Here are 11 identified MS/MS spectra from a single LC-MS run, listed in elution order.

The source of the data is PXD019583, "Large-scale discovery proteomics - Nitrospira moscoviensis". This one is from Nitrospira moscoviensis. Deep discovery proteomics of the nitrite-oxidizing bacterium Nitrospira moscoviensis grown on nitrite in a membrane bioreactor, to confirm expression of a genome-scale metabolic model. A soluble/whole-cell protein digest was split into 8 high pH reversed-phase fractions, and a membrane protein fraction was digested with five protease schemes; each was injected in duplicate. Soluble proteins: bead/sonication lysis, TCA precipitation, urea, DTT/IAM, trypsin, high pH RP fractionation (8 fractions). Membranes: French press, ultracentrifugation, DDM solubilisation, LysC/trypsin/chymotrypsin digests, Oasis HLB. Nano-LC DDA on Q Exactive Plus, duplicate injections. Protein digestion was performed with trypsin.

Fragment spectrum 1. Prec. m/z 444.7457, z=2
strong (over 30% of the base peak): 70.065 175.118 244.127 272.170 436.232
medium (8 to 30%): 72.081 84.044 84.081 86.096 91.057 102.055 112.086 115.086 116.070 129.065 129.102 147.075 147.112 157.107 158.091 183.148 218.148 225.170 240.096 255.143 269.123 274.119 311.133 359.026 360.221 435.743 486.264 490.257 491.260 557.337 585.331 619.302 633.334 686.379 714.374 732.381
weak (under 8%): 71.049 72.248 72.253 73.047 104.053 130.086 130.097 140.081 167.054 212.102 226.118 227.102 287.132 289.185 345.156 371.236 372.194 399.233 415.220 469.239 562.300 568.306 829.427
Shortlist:
#1 RLESVER, probability 99%
Matched peaks:
m/z 72.081: immonium V
m/z 84.044: immonium E-H2O
m/z 86.096: immonium L/I
m/z 102.055: immonium E
m/z 112.086: immonium R-NH3
m/z 157.107: y1-H2O
m/z 158.091: y1-NH3
m/z 175.118: y1
m/z 287.132: y2-NH3
m/z 371.236: a3
m/z 399.233: b3
m/z 435.743: prec-H2O++
m/z 436.232: prec-NH3++
m/z 469.239: b4-NH3
m/z 486.264: b4
m/z 490.257: y4
m/z 557.337: a5
m/z 568.306: b5-NH3
m/z 585.331: b5
m/z 619.302: y5
m/z 686.379: a6
m/z 714.374: b6
m/z 732.381: y6

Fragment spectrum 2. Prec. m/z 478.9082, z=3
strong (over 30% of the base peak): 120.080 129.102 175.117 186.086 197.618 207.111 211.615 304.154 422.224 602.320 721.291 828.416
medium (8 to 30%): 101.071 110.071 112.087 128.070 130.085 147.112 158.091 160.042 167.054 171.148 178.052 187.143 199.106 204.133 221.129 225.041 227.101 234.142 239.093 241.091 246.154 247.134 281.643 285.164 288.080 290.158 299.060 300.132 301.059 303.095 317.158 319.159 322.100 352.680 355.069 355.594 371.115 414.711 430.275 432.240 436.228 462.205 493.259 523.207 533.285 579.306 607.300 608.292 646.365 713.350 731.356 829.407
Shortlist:
#1 RAGHANPEGDAALR, probability 99%
Matched peaks:
m/z 110.071: immonium H
m/z 112.087: immonium R-NH3
m/z 158.091: y1-NH3
m/z 175.117: y1
m/z 211.615: b4++
m/z 247.134: b5++
m/z 285.164: b3
m/z 304.154: b6++
m/z 352.680: b7++
m/z 414.711: y8++
m/z 422.224: b4
m/z 430.275: y4
m/z 493.259: b5
m/z 579.306: a6
m/z 602.320: y6
m/z 607.300: b6
m/z 713.350: y7-H2O
m/z 731.356: y7
m/z 828.416: y8

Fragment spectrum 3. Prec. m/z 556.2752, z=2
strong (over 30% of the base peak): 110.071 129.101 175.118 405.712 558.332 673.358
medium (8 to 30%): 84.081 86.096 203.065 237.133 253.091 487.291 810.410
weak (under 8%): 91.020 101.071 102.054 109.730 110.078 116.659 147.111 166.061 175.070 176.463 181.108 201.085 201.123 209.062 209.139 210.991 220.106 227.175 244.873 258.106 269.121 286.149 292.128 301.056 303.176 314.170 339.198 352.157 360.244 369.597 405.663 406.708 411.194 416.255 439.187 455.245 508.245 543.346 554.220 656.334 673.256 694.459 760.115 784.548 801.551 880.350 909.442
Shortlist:
#1 SDVHDAALQR, probability 99%
Matched peaks:
m/z 86.096: immonium L/I
m/z 101.071: immonium Q
m/z 110.071: immonium H
m/z 175.070: a2
m/z 175.118: y1
m/z 203.065: b2
m/z 209.139: internal-VH-CO
m/z 237.133: internal-VH
m/z 253.091: internal-HD
m/z 258.106: internal-DAA
m/z 286.149: y2-NH3
m/z 303.176: y2
m/z 352.157: internal-DVH
m/z 405.712: y7++
m/z 411.194: a4
m/z 416.255: y3
m/z 439.187: b4
m/z 455.245: y8++
m/z 487.291: y4
m/z 554.220: b5
m/z 558.332: y5
m/z 656.334: y6-NH3
m/z 673.358: y6
m/z 810.410: y7

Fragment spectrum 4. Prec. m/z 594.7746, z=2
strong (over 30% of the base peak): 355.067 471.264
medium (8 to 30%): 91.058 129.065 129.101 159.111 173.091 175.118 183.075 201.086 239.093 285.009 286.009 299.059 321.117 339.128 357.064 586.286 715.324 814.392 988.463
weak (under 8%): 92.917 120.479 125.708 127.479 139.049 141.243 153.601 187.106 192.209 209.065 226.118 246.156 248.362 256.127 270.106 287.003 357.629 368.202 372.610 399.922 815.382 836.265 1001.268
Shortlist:
#1 EASSVEDPQAR, probability 99%
Matched peaks:
m/z 159.111: internal-SV-CO
m/z 173.091: a2
m/z 175.118: y1
m/z 183.075: b2-H2O
m/z 187.106: internal-SV
m/z 201.086: b2
m/z 226.118: internal-PQ
m/z 246.156: y2
m/z 270.106: b3-H2O
m/z 471.264: y4
m/z 586.286: y5
m/z 715.324: y6
m/z 814.392: y7
m/z 988.463: y9

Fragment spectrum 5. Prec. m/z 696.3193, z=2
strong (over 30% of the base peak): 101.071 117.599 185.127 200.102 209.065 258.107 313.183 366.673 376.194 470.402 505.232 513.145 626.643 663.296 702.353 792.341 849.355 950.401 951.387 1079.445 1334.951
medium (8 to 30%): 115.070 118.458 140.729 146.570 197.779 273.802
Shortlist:
#1 LAQETGESAENSR, probability 99%
Matched peaks:
m/z 101.071: immonium Q
m/z 185.127: b2
m/z 313.183: b3
m/z 376.194: y3
m/z 505.232: y4
m/z 663.296: y6
m/z 792.341: y7
m/z 849.355: y8
m/z 950.401: y9
m/z 1079.445: y10

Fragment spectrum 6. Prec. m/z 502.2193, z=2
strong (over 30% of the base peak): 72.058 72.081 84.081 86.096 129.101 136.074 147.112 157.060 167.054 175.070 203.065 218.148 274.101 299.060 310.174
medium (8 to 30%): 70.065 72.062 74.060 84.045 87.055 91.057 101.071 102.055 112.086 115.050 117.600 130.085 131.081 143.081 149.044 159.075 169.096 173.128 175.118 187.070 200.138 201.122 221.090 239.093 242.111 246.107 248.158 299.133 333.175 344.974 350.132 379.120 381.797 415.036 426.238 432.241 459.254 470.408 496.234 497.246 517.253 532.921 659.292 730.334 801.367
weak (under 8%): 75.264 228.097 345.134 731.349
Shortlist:
#1 SDAAYGEYK, probability 99%
Matched peaks:
m/z 84.045: immonium E-H2O
m/z 84.081: immonium K-NH3
m/z 102.055: immonium E
m/z 129.101: y1-H2O
m/z 130.085: y1-NH3
m/z 136.074: immonium Y
m/z 147.112: y1
m/z 175.070: a2
m/z 203.065: b2
m/z 246.107: a3
m/z 274.101: b3
m/z 310.174: y2
m/z 345.134: b4
m/z 350.132: internal-YGE
m/z 496.234: y4
m/z 659.292: y5
m/z 730.334: y6
m/z 801.367: y7

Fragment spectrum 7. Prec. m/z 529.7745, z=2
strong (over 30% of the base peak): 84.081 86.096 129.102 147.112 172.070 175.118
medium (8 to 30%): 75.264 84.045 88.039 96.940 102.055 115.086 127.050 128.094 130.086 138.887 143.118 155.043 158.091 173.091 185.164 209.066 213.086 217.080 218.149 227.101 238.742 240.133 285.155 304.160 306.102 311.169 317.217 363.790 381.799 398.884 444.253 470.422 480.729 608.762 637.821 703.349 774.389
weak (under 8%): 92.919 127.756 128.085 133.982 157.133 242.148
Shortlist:
#1 GNLAEEGAVAK, probability 99%
Matched peaks:
m/z 84.045: immonium E-H2O
m/z 84.081: immonium K-NH3
m/z 86.096: immonium L/I
m/z 102.055: immonium E
m/z 129.102: y1-H2O
m/z 130.086: y1-NH3
m/z 147.112: y1
m/z 155.043: b2-NH3
m/z 172.070: b2
m/z 218.149: y2
m/z 242.148: internal-AVA
m/z 285.155: b3
m/z 317.217: y3
m/z 703.349: y7
m/z 774.389: y8

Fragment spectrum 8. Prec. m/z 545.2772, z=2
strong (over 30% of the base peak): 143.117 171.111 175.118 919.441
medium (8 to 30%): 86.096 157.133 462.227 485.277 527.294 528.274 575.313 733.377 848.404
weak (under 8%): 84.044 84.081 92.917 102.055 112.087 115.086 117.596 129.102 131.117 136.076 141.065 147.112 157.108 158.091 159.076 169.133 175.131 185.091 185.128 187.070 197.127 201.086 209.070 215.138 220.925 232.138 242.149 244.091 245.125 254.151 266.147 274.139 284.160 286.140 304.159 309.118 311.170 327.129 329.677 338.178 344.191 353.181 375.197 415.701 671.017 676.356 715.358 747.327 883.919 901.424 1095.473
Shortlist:
#1 AVADGTISAER, probability 99%
Matched peaks:
m/z 84.044: immonium E-H2O
m/z 86.096: immonium L/I
m/z 102.055: immonium E
m/z 112.087: immonium R-NH3
m/z 141.065: internal-GT-H2O
m/z 143.117: a2
m/z 157.108: y1-H2O
m/z 158.091: y1-NH3
m/z 159.076: internal-GT
m/z 171.111: b2
m/z 175.118: y1
m/z 187.070: internal-AD
m/z 197.127: internal-TI-H2O
m/z 201.086: internal-AE
m/z 215.138: internal-TI
m/z 242.149: b3
m/z 244.091: internal-ADG
m/z 286.140: internal-VAD
m/z 304.159: y2
m/z 329.677: y6-H2O++
m/z 375.197: y3
m/z 415.701: y8-H2O++
m/z 462.227: y4
m/z 575.313: y5
m/z 676.356: y6
m/z 715.358: b8
m/z 733.377: y7
m/z 848.404: y8
m/z 901.424: y9-H2O
m/z 919.441: y9

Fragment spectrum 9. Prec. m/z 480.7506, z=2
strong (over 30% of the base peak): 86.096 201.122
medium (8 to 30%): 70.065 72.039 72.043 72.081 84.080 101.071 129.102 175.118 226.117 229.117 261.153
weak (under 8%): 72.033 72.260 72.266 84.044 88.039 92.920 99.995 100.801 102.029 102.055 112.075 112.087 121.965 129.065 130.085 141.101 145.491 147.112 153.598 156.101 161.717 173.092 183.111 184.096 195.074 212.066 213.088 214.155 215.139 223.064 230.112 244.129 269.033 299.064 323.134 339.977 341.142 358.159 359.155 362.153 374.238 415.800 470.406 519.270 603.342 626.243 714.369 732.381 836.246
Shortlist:
#1 DLETQINK, probability 98%
Matched peaks:
m/z 84.044: immonium E-H2O
m/z 84.080: immonium K-NH3
m/z 86.096: immonium L/I
m/z 88.039: a1
m/z 101.071: immonium Q
m/z 102.055: immonium E
m/z 129.102: y1-H2O
m/z 130.085: y1-NH3
m/z 147.112: y1
m/z 201.122: a2
m/z 229.117: b2
m/z 230.112: internal-TQ
m/z 244.129: y2-NH3
m/z 261.153: y2
m/z 341.142: internal-ETQ-H2O
m/z 358.159: b3
m/z 359.155: internal-ETQ
m/z 374.238: y3
m/z 603.342: y5
m/z 714.369: y6-H2O
m/z 732.381: y6

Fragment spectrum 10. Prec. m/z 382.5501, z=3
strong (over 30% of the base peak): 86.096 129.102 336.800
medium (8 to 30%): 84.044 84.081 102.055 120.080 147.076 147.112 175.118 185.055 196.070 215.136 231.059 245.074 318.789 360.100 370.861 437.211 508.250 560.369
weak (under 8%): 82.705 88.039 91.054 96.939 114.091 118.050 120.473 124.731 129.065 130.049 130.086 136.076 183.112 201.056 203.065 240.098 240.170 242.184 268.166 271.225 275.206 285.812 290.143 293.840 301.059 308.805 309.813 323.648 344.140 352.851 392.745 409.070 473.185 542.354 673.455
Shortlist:
#1 LDDEIATIKK, probability 98%
Matched peaks:
m/z 84.044: immonium E-H2O
m/z 84.081: immonium K-NH3
m/z 86.096: immonium L/I
m/z 88.039: immonium D
m/z 102.055: immonium E
m/z 129.102: y1-H2O
m/z 130.086: y1-NH3
m/z 147.112: y1
m/z 275.206: y2
m/z 344.140: b3
m/z 360.100: internal-DDE
m/z 392.745: y7-H2O++
m/z 473.185: b4
m/z 542.354: y5-H2O
m/z 560.369: y5
m/z 673.455: y6

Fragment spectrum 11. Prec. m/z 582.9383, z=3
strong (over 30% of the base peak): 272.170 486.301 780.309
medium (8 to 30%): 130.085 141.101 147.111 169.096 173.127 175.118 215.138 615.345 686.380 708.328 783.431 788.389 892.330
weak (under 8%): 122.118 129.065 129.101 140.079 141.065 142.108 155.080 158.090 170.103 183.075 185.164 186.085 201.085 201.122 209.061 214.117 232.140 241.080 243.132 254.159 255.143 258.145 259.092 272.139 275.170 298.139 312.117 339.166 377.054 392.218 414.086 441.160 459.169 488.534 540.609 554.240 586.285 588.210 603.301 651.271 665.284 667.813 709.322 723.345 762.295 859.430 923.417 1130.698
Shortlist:
#1 VNTGTDSDSSPAEPTLR, probability 90%
Matched peaks:
m/z 158.090: y1-NH3
m/z 175.118: y1
m/z 214.117: b2
m/z 298.139: b3-NH3
m/z 392.218: y7++
m/z 486.301: y4
m/z 615.345: y5
m/z 686.380: y6
m/z 783.431: y7